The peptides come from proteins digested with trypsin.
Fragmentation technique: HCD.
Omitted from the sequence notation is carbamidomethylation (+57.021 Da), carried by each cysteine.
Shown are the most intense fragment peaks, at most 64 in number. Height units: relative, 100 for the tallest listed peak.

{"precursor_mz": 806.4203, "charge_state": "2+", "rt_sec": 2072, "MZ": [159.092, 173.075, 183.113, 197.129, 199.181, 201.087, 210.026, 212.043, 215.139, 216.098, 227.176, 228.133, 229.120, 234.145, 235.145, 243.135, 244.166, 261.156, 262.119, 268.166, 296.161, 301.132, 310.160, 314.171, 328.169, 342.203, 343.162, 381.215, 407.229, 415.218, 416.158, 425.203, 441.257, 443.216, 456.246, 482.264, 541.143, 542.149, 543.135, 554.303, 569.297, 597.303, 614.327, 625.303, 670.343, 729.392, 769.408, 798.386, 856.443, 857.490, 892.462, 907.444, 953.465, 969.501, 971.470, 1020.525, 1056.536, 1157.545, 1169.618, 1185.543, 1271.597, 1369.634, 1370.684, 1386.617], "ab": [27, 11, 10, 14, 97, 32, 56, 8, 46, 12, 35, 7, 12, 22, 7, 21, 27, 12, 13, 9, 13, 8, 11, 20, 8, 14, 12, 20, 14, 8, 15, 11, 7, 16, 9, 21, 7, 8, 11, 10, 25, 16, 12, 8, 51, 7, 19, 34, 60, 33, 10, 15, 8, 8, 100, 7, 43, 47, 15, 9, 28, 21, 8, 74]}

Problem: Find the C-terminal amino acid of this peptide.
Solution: It is lysine (K).

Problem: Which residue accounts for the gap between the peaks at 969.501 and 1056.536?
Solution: Gap: 87.035 | Match: serine (S) | Residue mass: 87.032

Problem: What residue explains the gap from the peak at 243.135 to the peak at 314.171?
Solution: gap=71.036; residue=alanine (A); residue mass=71.037

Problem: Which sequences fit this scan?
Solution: ELAEISTSNLFYPK
How sure: almost certain, 99%

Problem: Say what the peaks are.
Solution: 215.14 = a2; 243.14 = b2; 244.17 = y2; 296.16 = b3-18; 314.17 = b3; 407.23 = y3; 415.22 = a4; 425.20 = b4-18; 443.22 = b4; 554.30 = y4; 969.50 = y8; 1056.54 = y9; 1169.62 = y10